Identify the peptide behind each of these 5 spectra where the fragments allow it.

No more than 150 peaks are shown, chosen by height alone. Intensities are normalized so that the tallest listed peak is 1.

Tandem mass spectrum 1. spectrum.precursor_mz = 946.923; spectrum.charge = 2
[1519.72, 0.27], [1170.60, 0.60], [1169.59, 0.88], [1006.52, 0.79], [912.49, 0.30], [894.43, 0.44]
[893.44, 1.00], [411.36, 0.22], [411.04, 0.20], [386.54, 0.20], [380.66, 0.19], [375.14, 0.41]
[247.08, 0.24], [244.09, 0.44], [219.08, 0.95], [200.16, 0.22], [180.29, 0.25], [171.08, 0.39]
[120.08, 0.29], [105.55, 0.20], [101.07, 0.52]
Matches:
1. DMQDSFYITE[Methyl]ETLMR	doubtful
2. DMQDSFYITEE[Methyl]TLMR	doubtful
The fragments leave the site open.
Observed mass: 1891.831 Da
Peaks accounted for (first sequence):
immonium Q: 101.07
immonium F: 120.08
a2: 219.08
int QD: 244.09
b2: 247.08
b3: 375.14
y7: 893.44
y8: 1006.52
y9: 1169.59

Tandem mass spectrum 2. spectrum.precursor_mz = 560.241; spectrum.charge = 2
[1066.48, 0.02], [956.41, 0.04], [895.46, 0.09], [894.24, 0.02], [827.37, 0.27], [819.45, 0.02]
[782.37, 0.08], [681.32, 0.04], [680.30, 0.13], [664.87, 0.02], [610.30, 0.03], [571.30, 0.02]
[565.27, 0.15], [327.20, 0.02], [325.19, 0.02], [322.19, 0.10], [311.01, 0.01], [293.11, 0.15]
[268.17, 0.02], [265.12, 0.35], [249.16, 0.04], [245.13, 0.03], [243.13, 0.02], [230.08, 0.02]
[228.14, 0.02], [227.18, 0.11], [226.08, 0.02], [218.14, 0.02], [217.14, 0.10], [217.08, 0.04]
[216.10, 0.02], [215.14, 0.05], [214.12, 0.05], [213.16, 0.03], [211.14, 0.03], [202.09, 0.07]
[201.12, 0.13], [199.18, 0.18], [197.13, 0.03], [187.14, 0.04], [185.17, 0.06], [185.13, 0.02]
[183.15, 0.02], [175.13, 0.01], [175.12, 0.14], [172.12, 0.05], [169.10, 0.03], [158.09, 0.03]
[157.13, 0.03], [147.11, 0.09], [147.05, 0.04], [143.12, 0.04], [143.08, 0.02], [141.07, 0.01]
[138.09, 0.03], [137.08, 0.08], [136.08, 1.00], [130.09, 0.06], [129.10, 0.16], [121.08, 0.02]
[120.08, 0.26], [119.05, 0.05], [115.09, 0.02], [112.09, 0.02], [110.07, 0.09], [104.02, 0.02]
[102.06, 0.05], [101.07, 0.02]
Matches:
1. YEFN[Deamidated]NEFR	confident
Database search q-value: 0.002 | Observed mass: 1118.467 Da | Order not shown by the fragments: N5-E6
Peaks accounted for:
immonium E: 102.06
immonium R-NH3: 112.09
immonium F: 120.08
immonium F iso1: 121.08
immonium Y: 136.08
immonium Y iso1: 137.08
y1-NH3: 158.09
y1: 175.12
int N[Deamidated]N: 230.08
a2: 265.12
b2: 293.11
y2: 322.19
y4: 565.27
y5: 680.30
y6: 827.37
y7: 956.41

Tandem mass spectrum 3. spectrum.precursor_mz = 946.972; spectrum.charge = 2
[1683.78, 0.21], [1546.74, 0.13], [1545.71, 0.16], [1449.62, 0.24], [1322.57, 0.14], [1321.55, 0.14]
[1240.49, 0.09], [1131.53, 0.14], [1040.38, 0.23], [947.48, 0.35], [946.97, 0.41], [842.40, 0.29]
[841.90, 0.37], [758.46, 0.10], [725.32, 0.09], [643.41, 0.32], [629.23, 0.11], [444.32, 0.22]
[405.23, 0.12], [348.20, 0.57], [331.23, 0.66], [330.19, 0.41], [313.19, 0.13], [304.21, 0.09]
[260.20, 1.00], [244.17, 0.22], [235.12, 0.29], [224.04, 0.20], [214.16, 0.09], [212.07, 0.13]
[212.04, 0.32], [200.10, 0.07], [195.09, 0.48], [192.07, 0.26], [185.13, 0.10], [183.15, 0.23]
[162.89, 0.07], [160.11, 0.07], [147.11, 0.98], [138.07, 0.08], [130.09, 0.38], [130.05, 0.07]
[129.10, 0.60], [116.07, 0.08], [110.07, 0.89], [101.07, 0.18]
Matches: not identified
Observed mass: 1891.929 Da

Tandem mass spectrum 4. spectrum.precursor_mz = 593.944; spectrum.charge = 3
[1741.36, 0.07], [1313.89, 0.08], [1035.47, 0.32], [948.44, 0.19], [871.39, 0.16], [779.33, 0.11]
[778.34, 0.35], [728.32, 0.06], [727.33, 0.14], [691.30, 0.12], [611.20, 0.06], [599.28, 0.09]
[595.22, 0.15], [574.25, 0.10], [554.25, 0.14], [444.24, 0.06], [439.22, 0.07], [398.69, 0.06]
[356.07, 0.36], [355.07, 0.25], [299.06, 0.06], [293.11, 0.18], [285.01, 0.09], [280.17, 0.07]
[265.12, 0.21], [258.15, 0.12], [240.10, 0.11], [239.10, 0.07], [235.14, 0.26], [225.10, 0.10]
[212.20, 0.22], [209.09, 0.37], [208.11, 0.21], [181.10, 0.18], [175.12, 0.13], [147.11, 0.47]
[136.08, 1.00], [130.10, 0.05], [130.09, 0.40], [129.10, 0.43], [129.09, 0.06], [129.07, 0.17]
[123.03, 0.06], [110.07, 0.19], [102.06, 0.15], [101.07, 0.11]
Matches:
1. QPVYEQSGLSHDYEK	confident
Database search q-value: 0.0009 | Observed mass: 1778.810 Da | Termini: one end was not made by the enzyme | Order not shown by the fragments: Q1-V3, Y4-Q6, G8-L9, Y13-E14
Peaks accounted for:
a1: 101.07
immonium E: 102.06
immonium H: 110.07
y1-H2O: 129.10
y1-NH3: 130.09
immonium Y: 136.08
y1: 147.11
b2-H2O: 208.11
b2-NH3: 209.09
int SH: 225.10
y2-H2O: 258.15
int YE-CO: 265.12
int YE: 293.11
y3: 439.22
y4: 554.25
b5-H2O: 599.28
y5: 691.30
b6-H2O: 727.33
y12++: 728.32
y6: 778.34
b8-H2O: 871.39
y8: 948.44
y9: 1035.47

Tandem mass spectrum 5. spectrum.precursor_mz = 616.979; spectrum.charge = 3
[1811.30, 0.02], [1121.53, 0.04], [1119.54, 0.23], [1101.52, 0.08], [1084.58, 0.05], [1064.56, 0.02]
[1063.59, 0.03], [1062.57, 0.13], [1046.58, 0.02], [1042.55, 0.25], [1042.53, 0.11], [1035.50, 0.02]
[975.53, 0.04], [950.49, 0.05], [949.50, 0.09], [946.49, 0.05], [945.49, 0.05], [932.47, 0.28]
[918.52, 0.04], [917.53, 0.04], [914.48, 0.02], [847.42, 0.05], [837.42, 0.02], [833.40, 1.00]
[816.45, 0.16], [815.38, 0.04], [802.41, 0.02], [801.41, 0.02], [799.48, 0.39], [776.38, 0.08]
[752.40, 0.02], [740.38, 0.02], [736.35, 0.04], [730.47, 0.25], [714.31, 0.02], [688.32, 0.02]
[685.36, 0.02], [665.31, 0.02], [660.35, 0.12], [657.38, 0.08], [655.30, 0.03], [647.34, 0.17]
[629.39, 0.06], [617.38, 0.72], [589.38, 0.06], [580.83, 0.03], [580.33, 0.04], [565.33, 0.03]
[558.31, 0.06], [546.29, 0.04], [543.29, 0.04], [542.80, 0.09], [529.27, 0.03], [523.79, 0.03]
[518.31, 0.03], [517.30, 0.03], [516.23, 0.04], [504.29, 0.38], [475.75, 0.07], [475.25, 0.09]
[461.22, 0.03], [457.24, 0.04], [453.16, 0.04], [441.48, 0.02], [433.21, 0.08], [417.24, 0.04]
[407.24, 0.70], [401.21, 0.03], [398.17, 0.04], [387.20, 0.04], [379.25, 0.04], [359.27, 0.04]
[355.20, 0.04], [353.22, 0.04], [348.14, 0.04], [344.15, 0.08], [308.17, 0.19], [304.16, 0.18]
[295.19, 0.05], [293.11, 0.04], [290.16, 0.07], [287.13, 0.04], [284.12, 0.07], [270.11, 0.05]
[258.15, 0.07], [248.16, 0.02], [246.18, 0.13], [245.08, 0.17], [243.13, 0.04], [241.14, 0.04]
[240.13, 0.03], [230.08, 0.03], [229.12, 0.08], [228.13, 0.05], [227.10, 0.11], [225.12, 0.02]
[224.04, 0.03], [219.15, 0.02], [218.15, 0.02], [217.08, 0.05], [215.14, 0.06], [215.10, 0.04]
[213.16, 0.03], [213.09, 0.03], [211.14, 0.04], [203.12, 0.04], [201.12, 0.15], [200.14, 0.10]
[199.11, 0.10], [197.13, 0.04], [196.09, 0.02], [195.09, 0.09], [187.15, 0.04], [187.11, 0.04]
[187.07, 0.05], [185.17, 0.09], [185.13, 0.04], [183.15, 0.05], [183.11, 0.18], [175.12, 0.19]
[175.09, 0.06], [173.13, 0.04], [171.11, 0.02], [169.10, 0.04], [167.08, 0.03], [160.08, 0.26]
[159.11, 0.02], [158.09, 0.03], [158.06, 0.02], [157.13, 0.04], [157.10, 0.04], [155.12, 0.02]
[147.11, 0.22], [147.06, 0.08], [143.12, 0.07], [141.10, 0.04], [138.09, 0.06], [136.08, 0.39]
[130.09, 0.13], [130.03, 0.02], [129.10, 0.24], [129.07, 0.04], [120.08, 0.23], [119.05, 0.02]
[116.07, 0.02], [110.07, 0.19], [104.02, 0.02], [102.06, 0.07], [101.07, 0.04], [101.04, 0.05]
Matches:
1. FMC[+71.0371]LVAAPEGVE[+14.0157]ELQK	doubtful
2. FMC[+71.0371]LVAAPEGVEE[+14.0157]LQK	doubtful
The fragments leave the site open.
Observed mass: 1847.915 Da
Peaks accounted for (first sequence):
immonium Q: 101.07
immonium E: 102.06
immonium F: 120.08
y1-H2O: 129.10
y1-NH3: 130.09
y2++: 138.09
y1: 147.11
y2-NH3: 258.15
b3: 453.16
y4: 517.30
y5: 660.35
b5: 665.31
b6: 736.35
y7: 816.45
y8: 945.49
y8 iso1: 946.49
y9: 1042.55

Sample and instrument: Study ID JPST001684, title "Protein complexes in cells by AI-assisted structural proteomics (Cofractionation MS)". Sampled organism(s): Bacillus subtilis subsp. subtilis str. 168. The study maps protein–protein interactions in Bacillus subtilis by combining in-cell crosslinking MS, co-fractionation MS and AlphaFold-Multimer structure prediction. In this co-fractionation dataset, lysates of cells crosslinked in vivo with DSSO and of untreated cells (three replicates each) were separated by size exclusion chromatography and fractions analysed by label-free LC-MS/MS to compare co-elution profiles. Proteolysis was carried out with trypsin. Tandem mass spectra were obtained on Q Exactive.